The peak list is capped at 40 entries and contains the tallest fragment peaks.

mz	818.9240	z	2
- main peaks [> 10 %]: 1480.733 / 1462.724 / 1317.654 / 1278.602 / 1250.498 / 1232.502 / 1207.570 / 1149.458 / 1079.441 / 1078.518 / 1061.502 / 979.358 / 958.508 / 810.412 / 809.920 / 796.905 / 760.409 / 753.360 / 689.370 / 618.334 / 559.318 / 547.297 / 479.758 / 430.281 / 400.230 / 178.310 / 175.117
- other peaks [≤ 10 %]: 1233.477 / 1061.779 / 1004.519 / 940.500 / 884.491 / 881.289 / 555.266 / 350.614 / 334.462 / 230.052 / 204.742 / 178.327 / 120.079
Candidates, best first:
1. RYGTGFAPLDEALAR - 0.99
Molecular formula: C73H113N21O22; Calculated monoisotopic mass: 1635.8369 Da; Intensity explained: 51%; Order not fixed by the main ion series: G3-A7, P8-D10, L13-A14
Interpreted peaks:
120.08  Imm-F
175.12  y1
430.28  y4
559.32  y5
753.36  b7
809.92  prec-H2O 2+
810.41  prec-NH3 2+
884.49  y8
1061.50  b10-NH3
1078.52  b10
1207.57  b11
1278.60  b12
1317.65  y13
1462.72  b14
1480.73  y14

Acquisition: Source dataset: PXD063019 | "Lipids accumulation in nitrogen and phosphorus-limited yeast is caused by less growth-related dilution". The study's record names Yarrowia lipolytica and Rhodotorula toruloides. Experimental condition: strain: IFO0880; material: cells; method: label-free data-dependent acquisition, Orbitrap Fusion Lumos. Peptides were generated by digestion with trypsin. The peptide ions were fragmented by HCD.